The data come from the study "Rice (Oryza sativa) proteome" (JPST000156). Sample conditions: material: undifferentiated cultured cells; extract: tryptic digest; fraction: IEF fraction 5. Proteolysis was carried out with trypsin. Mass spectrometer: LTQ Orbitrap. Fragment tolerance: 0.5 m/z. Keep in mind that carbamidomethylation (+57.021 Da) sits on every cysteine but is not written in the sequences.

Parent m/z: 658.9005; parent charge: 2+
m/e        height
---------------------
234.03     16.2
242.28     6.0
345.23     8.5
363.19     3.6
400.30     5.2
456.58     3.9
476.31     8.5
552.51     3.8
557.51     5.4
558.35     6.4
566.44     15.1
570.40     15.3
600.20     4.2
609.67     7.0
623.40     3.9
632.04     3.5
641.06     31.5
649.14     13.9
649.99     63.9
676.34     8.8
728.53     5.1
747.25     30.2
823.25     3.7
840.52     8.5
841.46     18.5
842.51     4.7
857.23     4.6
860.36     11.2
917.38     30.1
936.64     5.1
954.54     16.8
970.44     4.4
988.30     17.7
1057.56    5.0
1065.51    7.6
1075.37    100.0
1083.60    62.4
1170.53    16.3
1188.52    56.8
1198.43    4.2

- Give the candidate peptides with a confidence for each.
  1) KLSAGIASILESK (0.99)

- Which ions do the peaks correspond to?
  234.03 → y2+
242.28 → b2+
345.23 → y3-H2O+
363.19 → y3+
400.30 → b4+
476.31 → y4+
570.40 → b6+
623.40 → b7-H2O+
641.06 → b7+
649.99 → precursor-H2O++
676.34 → y6+
728.53 → b8+
747.25 → y7+
823.25 → b9-H2O+
841.46 → b9+
860.36 → y8+
917.38 → y9+
936.64 → b10-H2O+
954.54 → b10+
970.44 → y10-H2O+
988.30 → y10+
1057.56 → y11-H2O+
1065.51 → b11-H2O+
1075.37 → y11+
1083.60 → b11+
1170.53 → b12+
1188.52 → y12+

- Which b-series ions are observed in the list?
  b2, b4, b6, b7, b8, b9, b10, b11 and b12.

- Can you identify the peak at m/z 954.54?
  The ion b10+ accounts for m/z 954.54: the first 10 residues (KLSAGIASIL), charge 1+.